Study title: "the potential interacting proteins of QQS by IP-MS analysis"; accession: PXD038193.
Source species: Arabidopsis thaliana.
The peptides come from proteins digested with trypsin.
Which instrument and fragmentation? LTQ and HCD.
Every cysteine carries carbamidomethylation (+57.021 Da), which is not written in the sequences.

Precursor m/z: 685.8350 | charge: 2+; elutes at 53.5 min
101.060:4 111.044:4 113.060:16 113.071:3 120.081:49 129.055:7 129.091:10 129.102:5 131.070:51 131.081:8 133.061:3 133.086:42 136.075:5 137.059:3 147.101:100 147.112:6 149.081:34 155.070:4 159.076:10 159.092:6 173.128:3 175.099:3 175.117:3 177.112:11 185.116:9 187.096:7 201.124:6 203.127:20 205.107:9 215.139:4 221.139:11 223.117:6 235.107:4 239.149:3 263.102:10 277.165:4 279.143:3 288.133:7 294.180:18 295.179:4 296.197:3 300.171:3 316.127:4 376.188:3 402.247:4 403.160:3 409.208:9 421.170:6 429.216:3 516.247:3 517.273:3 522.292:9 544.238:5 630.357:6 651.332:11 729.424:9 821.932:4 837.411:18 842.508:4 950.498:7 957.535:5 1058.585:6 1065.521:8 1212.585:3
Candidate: GTFDLWELDFK - very high, 99%
Mods: none
Elemental formula: C66H91N13O19
Calculated monoisotopic mass: 1369.6554 Da
Cleavages seen: 9 of 10
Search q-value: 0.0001
Residues whose order the peaks leave open: G1-T2
Annotation:
m/z 147.11: y1
m/z 294.18: y2
m/z 409.21: y3
m/z 522.29: y4
m/z 651.33: y5
m/z 837.41: y6
m/z 950.50: y7
m/z 1065.52: y8
m/z 1212.59: y9
m/z 159.08: b2
m/z 421.17: b4
m/z 129.10: y1-H2O
m/z 288.13: b3-H2O
m/z 403.16: b4-H2O
m/z 516.25: b5-H2O
m/z 131.08: a2
m/z 376.19: FDL internal
m/z 544.24: DLWE internal
m/z 120.08: imm(F)
m/z 159.09: imm(W)
Probable co-eluting peptide: LSLTDIVIDINR, charge 2, m/z 686.39; its peaks: y1 175.12, b2 201.12, y3 402.25, y4 517.27, y5 630.36, y6 729.42, y7 842.51, y8 957.54, y9 1058.59